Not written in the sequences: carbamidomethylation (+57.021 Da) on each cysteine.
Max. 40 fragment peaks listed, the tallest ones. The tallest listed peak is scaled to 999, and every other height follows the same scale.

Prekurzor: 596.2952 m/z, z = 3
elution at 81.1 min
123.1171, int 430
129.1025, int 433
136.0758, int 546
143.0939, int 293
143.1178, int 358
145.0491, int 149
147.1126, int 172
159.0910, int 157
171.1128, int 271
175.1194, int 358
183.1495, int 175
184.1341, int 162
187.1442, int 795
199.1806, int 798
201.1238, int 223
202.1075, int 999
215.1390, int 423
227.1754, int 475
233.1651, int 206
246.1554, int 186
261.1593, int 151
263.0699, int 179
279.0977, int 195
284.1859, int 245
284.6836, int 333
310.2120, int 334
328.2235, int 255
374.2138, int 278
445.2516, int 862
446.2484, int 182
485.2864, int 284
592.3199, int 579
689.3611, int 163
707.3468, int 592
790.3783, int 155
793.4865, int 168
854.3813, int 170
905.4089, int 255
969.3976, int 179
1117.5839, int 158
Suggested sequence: ILTIYDVDM[+15.9949]DFAQAR
Confidence: secure
Chemical formula: C79H123N19O26S
Precursor mass error: +1.7 ppm
Cleavages seen: 9 of 14
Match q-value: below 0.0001
Order taken from the database: I4-D8
Explained peaks: 136.0758 is imm. Y; 175.1194 is y1; 187.1442 is int(LT-CO); 199.1806 is a2; 215.1390 is int(LT); 227.1754 is b2; 246.1554 is y2; 263.0699 is int(DM[+15.9949]); 279.0977 is int(YD); 310.2120 is b3-H2O; 328.2235 is b3; 374.2138 is y3; 445.2516 is y4; 592.3199 is y5; 707.3468 is y6; 790.3783 is y7-CH4SO; 854.3813 is y7; 905.4089 is y8-CH4SO

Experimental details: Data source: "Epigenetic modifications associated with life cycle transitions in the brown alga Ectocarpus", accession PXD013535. The analysed material came from Ectocarpus siliculosus. Sample details: strain: Ec32; material: histones from isolated nuclei; extract: acid-extracted histones, SDS-PAGE gel band, protease digest. The proteins underwent trypsin digestion. Which instrument and fragmentation? Q Exactive HF-X and HCD.